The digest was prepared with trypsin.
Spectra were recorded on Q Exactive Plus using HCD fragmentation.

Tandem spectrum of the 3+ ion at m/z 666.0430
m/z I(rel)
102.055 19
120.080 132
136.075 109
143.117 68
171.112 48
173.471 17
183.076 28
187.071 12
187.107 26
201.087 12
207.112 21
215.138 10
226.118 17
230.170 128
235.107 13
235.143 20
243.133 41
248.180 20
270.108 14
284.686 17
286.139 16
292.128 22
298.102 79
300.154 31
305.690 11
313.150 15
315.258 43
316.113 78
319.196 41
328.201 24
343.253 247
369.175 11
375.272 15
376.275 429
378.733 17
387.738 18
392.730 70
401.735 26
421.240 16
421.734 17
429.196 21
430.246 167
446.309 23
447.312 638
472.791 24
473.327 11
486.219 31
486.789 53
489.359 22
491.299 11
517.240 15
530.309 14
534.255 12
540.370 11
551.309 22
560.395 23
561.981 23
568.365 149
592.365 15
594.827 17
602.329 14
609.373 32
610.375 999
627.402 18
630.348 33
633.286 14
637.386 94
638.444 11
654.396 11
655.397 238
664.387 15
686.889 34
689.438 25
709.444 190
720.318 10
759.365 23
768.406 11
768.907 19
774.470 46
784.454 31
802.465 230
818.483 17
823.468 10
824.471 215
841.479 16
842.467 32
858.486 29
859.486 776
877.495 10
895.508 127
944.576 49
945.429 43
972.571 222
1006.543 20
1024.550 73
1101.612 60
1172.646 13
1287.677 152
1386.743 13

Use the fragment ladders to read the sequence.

Precursor record: m/z 666.0430 | charge 3+ | neutral mass 1995.107 Da.

y ladder, starting at 19.018 for water plus a proton, read from the C-terminus:
y1 376.275: +357.257 = K(+229.16)
y2 447.312: +71.037 = A
y3 610.375: +163.063 = Y
y4 709.444: +99.069 = V
y5 824.471: +115.027 = D
y6 895.508: +71.037 = A
y7 1024.550: +129.042 = E
Step from the final y ion to the whole peptide (MH+): 971.56 = an unread stretch

b-ion ladder, read starting at the N-terminus, from a single proton (1.007):
b1 343.253: +342.246 = L/I with the terminal +229.16
b3 568.365: +225.112 = tentatively P + Q, order unknown
b4 655.397: +87.032 = S
b5 802.465: +147.068 = F
b6 859.486: +57.021 = G
b7 972.571: +113.085 = L/I
b8 1101.612: +129.041 = E
b9 1172.646: +71.034 = A
b10 1287.677: +115.031 = D
b11 1386.743: +99.066 = V
Last b ion to whole peptide (MH+, less water): 591.36 = an unread stretch

These steps get as far as (+229.16)-L[gap 225.112]SFGLEADVYAK(+229.16), leaving the gaps open. Any L could be I.

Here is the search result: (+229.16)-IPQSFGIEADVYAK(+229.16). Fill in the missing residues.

225.112: PQ, 225.111 by calculation
Peptide mass: 1995.108 Da (calculated).

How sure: 99%
Identified fragments: imm E at 102.055; imm F at 120.080; imm Y at 136.075; int(GI-CO) at 143.117; int(GI) at 171.112; int(EA-H2O) at 183.076; int(AD) at 187.071; int(EA) at 201.087; int(SF-CO) at 207.112; int(IE-CO) at 215.138; int(PQ) at 226.118; tag ion at 230.170; int(SF) at 235.107; int(IE) at 243.133; int(ADV) at 286.139; int(SFG) at 292.128; int(EAD-H2O) at 298.102; int(GIE) at 300.154; y(3)++ at 305.690; int(PQS) at 313.150; a(1) at 315.258; int(EAD) at 316.113; b(1) at 343.253; y(1) at 376.275; int(IEAD) at 429.196; y(2) at 447.312; int(PQSFG) at 517.240; a(3) at 540.370; b(3) at 568.365; y(3)-H2O at 592.365; y(3) at 610.375; a(4) at 627.402; b(4)-H2O at 637.386; b(4) at 655.397; y(4) at 709.444; a(5) at 774.470; b(5)-H2O at 784.454; b(5) at 802.465; y(5) at 824.471; b(6)-H2O at 841.479; b(6)-NH3 at 842.467; b(6) at 859.486; y(6)-H2O at 877.495; y(6) at 895.508; a(7) at 944.576; b(7) at 972.571; y(7)-H2O at 1006.543; y(7) at 1024.550; b(8) at 1101.612; b(9) at 1172.646; b(10) at 1287.677; b(11) at 1386.743